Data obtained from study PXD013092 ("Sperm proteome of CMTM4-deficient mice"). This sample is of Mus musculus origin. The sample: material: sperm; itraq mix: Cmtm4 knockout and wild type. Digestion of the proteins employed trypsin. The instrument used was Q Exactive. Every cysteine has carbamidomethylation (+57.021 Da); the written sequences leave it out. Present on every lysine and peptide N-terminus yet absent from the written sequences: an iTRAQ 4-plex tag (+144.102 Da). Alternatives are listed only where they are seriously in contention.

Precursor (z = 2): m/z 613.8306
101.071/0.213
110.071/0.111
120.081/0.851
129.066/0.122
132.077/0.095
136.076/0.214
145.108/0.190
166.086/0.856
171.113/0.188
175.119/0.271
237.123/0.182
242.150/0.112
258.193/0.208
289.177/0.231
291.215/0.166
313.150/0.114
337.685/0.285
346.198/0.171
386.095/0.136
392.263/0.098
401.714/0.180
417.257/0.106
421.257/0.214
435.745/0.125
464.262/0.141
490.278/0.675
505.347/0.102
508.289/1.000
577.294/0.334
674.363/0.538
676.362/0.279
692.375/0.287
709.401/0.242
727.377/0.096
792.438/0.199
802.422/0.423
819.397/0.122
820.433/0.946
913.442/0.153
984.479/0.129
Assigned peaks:
508.289,b3
820.433,b6
166.086,y1
120.081,Imm-F
490.278,b3-H2O
674.363,b5-H2O
802.422,b6-H2O
692.375,b5
136.076,Imm-Y
421.257,b2
101.071,Imm-Q
258.193,b1
792.438,a6
145.108,cleaved tag
171.113,internal-IG
237.123,y2
129.066,internal-GA
313.150,internal-PSQ
242.150,internal-QI
Interpretation: LYSPSQIGAF (99%)
Modifications: only the fixed ones
Molecular formula: C55[13C]3H87N12[15N]O16
Mass error: +0.1 ppm
Cleavages seen: 7 of 9
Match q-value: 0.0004
Protein match: Stress-70 protein, mitochondrial (Hspa9, P38647)
Protein's organism: Mus musculus
Neutral mass: 1225.647 Da